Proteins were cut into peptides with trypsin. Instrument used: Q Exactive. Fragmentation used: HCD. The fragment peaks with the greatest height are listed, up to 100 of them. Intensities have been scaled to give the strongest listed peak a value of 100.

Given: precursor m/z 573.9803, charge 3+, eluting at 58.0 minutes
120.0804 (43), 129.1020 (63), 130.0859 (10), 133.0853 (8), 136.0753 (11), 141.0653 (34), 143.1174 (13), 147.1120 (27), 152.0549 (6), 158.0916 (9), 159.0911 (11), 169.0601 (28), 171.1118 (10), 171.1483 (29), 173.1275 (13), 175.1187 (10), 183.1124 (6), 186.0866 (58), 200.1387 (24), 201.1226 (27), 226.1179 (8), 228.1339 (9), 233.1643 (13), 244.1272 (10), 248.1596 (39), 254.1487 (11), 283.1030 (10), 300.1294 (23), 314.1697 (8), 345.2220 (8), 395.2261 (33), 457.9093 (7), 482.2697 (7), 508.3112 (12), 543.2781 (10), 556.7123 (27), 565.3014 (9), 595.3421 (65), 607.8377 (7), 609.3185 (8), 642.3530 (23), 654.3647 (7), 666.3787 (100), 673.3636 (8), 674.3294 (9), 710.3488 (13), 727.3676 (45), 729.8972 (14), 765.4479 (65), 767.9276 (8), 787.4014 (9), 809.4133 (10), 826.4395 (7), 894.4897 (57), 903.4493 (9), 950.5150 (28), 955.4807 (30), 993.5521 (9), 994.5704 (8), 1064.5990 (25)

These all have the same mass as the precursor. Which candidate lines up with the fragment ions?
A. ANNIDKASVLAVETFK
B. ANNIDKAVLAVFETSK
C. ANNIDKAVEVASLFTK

Option C. The matched b and y ions number 10 for A, 11 for B and 17 for C.

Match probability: 99%
Peak identities:
F immonium 120.0804
y1-H2O 129.1020
y1-NH3 130.0859
AV-CO internal 143.1174
y1 147.1120
a2 158.0916
b2-NH3 169.0601
AV internal 171.1118
SL-CO internal 173.1275
SL-H2O internal 183.1124
b2 186.0866
KA internal 200.1387
SL internal 201.1226
NI internal 228.1339
DK internal 244.1272
y2 248.1596
b3-NH3 283.1030
b3 300.1294
y3 395.2261
y4 508.3112
y5 595.3421
y12^2 654.3647
y6 666.3787
b7-NH3 710.3488
b7 727.3676
y7 765.4479
y14^2 767.9276
b8-NH3 809.4133
b8 826.4395
y8 894.4897
b9 955.4807
y9 993.5521
y10 1064.5990